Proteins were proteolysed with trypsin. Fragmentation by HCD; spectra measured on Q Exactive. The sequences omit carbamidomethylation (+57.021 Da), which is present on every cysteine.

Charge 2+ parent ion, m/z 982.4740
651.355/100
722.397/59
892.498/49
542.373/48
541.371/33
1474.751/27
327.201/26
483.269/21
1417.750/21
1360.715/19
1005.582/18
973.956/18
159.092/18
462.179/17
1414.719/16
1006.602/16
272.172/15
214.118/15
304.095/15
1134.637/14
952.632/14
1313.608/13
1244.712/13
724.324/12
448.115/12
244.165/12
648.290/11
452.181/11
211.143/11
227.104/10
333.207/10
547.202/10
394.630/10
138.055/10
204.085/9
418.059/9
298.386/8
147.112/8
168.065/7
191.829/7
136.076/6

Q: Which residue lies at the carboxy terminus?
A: R = arginine.

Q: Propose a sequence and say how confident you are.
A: MDGWGGPEELGLAPAPNPR (99%)

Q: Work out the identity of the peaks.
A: imm(W) = 159.09; internal-PE = 227.10; y2 = 272.17; b3 = 304.10; y4 = 483.27; b5 = 547.20; y6 = 651.36; y7 = 722.40; y9 = 892.50; precursor-17^2 = 973.96; y10 = 1005.58; y11 = 1134.64; b13 = 1313.61; y13 = 1360.72; y14 = 1417.75; y15 = 1474.75

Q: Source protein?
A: Protein shisa-7 (Shisa7, Q8C3Q5), residues 383 to 401.

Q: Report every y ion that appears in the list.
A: y2, y4, y6, y7, y9, y10, y11, y13, y14 and y15.

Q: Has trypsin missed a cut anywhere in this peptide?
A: Zero missed sites.